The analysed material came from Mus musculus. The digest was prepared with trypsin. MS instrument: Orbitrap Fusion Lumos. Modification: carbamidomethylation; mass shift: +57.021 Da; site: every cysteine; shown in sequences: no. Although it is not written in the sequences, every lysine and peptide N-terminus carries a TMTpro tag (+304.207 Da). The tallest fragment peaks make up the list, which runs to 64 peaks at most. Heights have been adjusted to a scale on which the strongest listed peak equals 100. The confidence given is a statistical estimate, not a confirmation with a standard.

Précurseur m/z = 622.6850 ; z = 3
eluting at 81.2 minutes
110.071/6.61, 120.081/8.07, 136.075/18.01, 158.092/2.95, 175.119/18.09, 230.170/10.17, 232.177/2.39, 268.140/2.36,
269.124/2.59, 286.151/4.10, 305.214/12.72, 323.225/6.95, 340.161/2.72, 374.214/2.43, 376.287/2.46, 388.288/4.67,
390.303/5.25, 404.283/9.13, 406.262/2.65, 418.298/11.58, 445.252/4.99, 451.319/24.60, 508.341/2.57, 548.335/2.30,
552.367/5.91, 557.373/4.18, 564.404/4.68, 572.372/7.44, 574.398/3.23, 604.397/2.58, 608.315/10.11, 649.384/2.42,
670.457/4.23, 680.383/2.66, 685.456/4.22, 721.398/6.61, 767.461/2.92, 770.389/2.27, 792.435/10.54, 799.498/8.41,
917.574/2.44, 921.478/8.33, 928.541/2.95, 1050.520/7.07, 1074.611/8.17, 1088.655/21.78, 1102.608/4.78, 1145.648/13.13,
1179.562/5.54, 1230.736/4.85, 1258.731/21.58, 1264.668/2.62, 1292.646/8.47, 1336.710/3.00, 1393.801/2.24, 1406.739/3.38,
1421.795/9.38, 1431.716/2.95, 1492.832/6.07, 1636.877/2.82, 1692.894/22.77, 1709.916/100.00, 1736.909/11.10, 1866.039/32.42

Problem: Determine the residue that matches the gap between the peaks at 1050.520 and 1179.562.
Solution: Here the gap is 129.042, a match for glutamate (E) with its residue mass of 129.043.

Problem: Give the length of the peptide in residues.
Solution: Residue count: 13.

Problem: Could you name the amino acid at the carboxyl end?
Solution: R = arginine.

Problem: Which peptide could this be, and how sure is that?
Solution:
1. LRLEEEALYAAQR (confident, 99%)

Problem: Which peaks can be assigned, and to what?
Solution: precursor = 1866.039, b8 = 1258.731, y1 = 175.119, immonium Y = 136.075, b7 = 1145.648, cleaved tag = 305.214, b1 = 418.298, y7 = 792.435, y5 = 608.315, b9 = 1421.795, y11 = 1292.646, b4-NH3 = 799.498, y8 = 921.478, b6 = 1074.611, y9 = 1050.520, y6 = 721.398, b10 = 1492.832, y10 = 1179.562, a1 = 390.303, y4 = 445.252, a8 = 1230.736, b3-NH3 = 670.457, b2-NH3 = 557.373, y2-NH3 = 286.151, b2 = 574.398, y12-NH3 = 1431.716, y1-NH3 = 158.092, b5-NH3 = 928.541, y3 = 374.214, a9 = 1393.801